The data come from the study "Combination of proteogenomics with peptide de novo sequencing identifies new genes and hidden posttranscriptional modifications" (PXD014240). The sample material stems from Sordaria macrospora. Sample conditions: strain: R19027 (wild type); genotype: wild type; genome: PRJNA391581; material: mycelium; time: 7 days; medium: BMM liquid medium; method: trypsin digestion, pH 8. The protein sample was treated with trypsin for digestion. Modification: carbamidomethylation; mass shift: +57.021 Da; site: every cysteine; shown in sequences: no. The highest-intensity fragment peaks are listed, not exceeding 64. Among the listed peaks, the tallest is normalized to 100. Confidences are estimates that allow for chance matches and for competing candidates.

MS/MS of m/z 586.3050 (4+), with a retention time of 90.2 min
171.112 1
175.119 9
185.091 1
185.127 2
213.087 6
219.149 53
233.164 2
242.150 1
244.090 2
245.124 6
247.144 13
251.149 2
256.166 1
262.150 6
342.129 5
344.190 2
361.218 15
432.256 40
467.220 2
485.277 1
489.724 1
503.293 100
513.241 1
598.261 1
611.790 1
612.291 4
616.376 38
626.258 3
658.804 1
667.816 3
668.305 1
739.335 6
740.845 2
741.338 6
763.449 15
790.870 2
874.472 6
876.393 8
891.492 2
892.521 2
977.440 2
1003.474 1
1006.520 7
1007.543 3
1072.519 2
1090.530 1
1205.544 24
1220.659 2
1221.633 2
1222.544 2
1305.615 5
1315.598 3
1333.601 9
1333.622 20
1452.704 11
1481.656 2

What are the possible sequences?
VFPDEFHLHTLDQFLAAVSR
ID confidence: 99%

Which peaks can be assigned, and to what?
171.11 internal AV | 175.12 y1 | 185.09 internal PD-CO | 185.13 internal LA | 213.09 internal PD | 219.15 a2 | 242.15 internal AAV | 244.09 internal DQ | 245.12 y2-NH3 | 247.14 b2 | 251.15 internal HL | 256.17 internal LAA | 262.15 y2 | 342.13 internal PDE | 344.19 b3 | 361.22 y3 | 432.26 y4 | 485.28 y5-H2O | 503.29 y5 | 612.29 b10(2+) | 616.38 y6 | 626.26 internal PDEFH | 739.34 internal PDEFHL | 763.45 y7 | 874.47 y8-NH3 | 891.49 y8 | 1006.52 y9 | 1220.66 y11

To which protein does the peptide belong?
Vacuolar protein sorting-associated protein 35 (SMACR_01064, A0A8S8ZM29), residues 262 to 281.

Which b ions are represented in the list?
b2, b3 and b10.